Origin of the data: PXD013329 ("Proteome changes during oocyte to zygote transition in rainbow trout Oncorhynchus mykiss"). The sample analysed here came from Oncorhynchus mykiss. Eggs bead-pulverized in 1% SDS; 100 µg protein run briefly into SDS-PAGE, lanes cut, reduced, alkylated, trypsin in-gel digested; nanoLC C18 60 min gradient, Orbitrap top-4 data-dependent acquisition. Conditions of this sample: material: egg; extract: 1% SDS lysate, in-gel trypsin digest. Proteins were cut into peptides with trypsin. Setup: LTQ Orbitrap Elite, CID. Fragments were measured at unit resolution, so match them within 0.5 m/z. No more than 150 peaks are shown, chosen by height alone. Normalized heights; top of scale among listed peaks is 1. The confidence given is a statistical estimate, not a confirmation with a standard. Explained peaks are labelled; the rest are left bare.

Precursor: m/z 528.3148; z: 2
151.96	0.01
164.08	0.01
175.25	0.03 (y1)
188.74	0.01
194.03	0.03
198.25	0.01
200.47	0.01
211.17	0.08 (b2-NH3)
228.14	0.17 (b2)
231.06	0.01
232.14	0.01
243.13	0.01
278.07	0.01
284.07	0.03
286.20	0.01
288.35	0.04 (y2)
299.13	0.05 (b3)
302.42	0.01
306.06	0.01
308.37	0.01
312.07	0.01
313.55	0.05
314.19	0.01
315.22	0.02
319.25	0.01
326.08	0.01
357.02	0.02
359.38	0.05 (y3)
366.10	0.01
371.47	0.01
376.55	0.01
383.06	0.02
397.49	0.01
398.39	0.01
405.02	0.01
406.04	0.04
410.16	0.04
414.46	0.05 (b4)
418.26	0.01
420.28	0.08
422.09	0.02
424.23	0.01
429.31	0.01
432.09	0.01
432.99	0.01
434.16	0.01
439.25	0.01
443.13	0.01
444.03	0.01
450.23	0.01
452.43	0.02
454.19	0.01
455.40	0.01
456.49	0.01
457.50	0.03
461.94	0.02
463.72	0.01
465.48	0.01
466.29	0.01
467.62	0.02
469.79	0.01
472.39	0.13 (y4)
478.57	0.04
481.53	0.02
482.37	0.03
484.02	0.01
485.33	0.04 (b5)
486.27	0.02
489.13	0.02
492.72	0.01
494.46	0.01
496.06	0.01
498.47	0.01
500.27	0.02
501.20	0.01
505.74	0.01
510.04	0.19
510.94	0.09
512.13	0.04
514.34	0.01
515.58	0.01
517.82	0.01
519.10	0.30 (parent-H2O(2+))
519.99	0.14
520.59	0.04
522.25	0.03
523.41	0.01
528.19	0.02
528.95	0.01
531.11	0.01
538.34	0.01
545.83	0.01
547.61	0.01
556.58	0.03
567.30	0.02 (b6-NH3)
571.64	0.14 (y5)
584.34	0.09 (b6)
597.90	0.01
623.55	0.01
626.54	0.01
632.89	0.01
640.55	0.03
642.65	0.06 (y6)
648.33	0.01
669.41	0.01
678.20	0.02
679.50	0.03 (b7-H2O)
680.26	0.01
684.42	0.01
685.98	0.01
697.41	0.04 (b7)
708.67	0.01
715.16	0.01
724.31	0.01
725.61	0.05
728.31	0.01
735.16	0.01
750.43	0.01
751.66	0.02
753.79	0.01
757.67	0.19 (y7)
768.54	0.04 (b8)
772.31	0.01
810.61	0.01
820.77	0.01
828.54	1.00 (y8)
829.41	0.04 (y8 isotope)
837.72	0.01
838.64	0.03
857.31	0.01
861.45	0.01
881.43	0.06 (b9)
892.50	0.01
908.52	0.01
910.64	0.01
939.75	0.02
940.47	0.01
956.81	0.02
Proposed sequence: VQADAVLALR 0.99
Formula: C46H82N14O14 | Theoretical neutral mass: 1054.6135 Da | Precursor error: +1.5 ppm | Intensity explained: 58% | Bond coverage: 8 of 9 | Measured neutral mass: 1054.615 Da